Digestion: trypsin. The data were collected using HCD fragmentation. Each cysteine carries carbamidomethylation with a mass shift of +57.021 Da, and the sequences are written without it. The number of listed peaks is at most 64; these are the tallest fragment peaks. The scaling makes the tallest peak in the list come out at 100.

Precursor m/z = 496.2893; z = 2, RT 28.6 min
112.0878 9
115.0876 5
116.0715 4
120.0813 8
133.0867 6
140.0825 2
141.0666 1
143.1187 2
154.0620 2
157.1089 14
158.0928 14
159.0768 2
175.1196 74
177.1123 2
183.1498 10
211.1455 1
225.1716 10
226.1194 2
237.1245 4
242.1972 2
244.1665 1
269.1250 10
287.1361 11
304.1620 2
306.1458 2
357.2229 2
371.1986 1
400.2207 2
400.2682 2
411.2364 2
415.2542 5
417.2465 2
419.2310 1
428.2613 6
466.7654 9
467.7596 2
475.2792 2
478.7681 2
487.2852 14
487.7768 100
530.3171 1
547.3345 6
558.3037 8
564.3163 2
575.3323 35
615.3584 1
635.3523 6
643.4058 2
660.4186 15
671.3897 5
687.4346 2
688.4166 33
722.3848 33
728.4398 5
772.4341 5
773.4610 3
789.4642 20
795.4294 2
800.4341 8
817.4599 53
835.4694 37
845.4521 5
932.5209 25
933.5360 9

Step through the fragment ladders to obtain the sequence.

Since the precursor at m/z 496.2893 has charge 2+, its neutral mass is 990.564 Da.

Reading the y ions from the C-terminus, with water plus a proton (19.018) as the start:
y1 175.1196: +156.1018 = R
y2 304.1620: +129.0424 = E
y3 417.2465: +113.0845 = L/I
y4 564.3163: +147.0698 = F
y5 635.3523: +71.0360 = A
y6 722.3848: +87.0325 = S
y7 835.4694: +113.0846 = L/I
What remains between the final y ion and the whole peptide (MH+)? 156.10 = R

The b-ion series, read from the N-terminus, with a start of 1.007 (one proton):
b? 357.2229: +356.2156 = a gap, left open
b? 428.2613: +71.0384 = A
b? 575.3323: +147.0710 = F
b? 688.4166: +113.0843 = L/I
b? 817.4599: +129.0433 = E
Last b -> MH+ - H2O (whole peptide): 156.10 = R

Spectrum assigned to RISAFIER (calc. 990.561 Da). The ladders do not distinguish L from I.

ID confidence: 0.99
Peak identities:
112.0878  imm R-NH3
120.0813  imm F
141.0666  int(SA-H2O)
157.1089  y1-H2O
158.0928  y1-NH3
159.0768  int(SA)
175.1196  y1
242.1972  a2
287.1361  y2-NH3
304.1620  y2
306.1458  int(SAF)
357.2229  b3
400.2207  y3-NH3
400.2682  a4
411.2364  b4-NH3
417.2465  y3
419.2310  int(ISAF)
428.2613  b4
487.2852  prec-H2O^2
487.7768  prec-NH3^2
547.3345  a5
558.3037  b5-NH3
564.3163  y4
575.3323  b5
635.3523  y5
660.4186  a6
671.3897  b6-NH3
688.4166  b6
722.3848  y6
789.4642  a7
800.4341  b7-NH3
817.4599  b7
835.4694  y7